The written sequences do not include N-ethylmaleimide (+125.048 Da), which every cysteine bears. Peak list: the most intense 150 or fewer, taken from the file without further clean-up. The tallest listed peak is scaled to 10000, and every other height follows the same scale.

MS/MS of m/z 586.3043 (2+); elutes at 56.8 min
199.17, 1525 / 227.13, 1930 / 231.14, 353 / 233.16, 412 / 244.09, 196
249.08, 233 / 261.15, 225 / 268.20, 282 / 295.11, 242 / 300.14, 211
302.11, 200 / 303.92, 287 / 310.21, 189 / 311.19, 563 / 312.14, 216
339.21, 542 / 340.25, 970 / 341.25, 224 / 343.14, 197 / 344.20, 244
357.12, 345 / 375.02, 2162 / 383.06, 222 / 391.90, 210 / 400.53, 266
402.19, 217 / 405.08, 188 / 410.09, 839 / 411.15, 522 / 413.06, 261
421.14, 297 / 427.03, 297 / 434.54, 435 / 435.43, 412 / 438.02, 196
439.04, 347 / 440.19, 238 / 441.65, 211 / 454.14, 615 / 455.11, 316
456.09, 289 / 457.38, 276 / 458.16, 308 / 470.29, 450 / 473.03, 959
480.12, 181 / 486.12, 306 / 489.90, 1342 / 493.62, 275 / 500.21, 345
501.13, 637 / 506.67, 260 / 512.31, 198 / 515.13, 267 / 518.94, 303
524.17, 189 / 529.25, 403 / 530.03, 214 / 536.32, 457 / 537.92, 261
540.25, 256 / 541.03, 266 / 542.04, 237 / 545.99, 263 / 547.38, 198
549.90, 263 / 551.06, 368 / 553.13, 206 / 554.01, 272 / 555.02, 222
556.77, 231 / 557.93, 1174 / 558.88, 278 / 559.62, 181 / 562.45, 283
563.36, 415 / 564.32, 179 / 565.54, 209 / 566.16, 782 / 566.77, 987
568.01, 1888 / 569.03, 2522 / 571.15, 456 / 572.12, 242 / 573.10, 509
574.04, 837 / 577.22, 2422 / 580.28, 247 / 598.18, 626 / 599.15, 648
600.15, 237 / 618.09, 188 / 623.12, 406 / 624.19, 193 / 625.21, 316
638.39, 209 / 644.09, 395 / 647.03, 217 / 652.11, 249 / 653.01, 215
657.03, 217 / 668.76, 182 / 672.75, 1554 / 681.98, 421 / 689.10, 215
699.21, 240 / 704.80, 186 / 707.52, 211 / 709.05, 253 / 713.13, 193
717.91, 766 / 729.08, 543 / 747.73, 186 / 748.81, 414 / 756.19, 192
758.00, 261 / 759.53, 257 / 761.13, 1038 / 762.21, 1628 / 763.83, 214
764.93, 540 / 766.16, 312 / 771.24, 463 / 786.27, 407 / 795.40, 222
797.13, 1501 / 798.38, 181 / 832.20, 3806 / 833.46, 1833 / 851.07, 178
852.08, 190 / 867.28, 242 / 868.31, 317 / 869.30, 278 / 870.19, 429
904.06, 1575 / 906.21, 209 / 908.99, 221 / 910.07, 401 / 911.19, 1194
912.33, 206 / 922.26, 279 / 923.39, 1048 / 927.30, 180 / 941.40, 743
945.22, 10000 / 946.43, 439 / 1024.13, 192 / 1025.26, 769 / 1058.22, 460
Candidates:
- LIINEVDCK, 99%
PTMs: only the fixed ones
Theoretical neutral mass: 1170.5955 Da
Bonds covered: 6 of 8
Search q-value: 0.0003
Observed mass: 1170.594 Da
Fragment annotation:
a(2)	199.17
b(2)	227.13
b(3)	340.25
y(2)	375.02
b(4)	454.14
y(3)-NH3 or y(7)²⁺	473.03
y(3)	489.90
b(5)-NH3	566.16
parent-H2O²⁺	577.22
b(7)	797.13
y(6)	832.20
y(7)	945.22
b(8)	1025.26

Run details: enzyme=trypsin. Fragment spectra were generated by CID and measured on Orbitrap Fusion Lumos. Fragments were measured at unit resolution, so match them within 0.5 m/z.